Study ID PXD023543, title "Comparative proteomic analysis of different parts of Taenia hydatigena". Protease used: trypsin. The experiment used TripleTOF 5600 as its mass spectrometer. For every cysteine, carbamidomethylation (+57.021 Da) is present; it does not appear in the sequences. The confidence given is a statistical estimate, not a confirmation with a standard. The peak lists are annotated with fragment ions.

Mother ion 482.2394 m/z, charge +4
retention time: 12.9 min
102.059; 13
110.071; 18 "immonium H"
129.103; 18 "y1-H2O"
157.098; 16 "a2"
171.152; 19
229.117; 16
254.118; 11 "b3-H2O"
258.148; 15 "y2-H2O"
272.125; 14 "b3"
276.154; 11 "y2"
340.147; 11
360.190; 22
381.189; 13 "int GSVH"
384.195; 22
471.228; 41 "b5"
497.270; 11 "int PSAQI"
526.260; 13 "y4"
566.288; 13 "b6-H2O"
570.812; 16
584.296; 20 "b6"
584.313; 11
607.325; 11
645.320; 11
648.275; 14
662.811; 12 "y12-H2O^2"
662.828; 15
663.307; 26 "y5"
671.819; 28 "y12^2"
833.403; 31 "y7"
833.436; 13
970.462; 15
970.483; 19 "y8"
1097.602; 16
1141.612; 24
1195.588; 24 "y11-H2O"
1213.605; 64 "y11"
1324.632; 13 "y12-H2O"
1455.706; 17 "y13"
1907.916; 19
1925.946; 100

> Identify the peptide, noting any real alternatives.
SPSAQIEGSVHGLHSYEK (0.99)

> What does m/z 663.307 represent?
m/z 663.307 is labelled y5, which refers to the last 5 residues (HSYEK), charge 1+.